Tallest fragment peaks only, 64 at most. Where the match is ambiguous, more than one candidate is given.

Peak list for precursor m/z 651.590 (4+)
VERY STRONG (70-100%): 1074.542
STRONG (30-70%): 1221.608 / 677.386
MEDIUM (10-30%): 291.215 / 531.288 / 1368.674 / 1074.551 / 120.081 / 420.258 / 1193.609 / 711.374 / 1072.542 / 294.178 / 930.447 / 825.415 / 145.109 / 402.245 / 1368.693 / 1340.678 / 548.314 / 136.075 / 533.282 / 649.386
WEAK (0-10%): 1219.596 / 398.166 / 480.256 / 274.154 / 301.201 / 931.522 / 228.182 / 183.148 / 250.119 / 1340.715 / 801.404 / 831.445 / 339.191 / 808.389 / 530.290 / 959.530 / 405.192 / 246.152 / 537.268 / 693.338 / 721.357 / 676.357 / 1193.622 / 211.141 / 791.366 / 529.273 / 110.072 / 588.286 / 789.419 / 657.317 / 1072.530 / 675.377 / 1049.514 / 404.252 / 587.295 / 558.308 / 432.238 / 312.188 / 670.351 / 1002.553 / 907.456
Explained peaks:
y1 291.215
y2 420.258
y3 548.314
y4 711.374
y5 825.415
b1 274.154
b2 405.192
b3 677.386
b6 959.530
b6^2+ 480.256
b7 1074.551
b8 1221.608
b9 1368.693
y2-H2O 402.245
y3-NH3 531.288
y5-NH3 808.389
y6-NH3 907.456
b7-NH3^2+ 529.273
b12-H2O^2+ 831.445
a1 246.152
a3 649.386
a6 931.522
a8 1193.622
PGQD internal 398.166
Imm-F 120.081
Imm-Y 136.075
tag ion 145.109
Leading candidate: [iTRAQ4plex]-EMK[iTRAQ4plex]PGQDFFPLTVNYQEK[iTRAQ4plex] [99%]
Calculated mass: 2602.3467 Da
Share of listed intensity explained: 52%
Bonds covered: 12 of 17
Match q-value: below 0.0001
Protein: Polyribonucleotide nucleotidyltransferase (pnp, B5EMD4)
Residues: 48-65
Organism: Acidithiobacillus ferrooxidans
Measured neutral mass: 2602.331 Da
Order not shown by the fragments: P4-Q6, P10-V13

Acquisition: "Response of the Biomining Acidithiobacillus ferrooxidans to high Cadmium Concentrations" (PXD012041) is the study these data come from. organism=Acidithiobacillus ferrooxidans ATCC 53993. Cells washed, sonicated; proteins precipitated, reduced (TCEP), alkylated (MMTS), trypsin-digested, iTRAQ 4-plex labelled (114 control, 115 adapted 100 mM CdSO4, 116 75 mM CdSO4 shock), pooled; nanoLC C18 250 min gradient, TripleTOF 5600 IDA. Recorded for this sample: strain: ATCC 53993; material: cells; itraq mix: control (114), adapted to 100 mM CdSO4 (115), 60 min shock in 75 mM CdSO4 (116). The protease used was trypsin. The peptides were measured on TripleTOF 5600.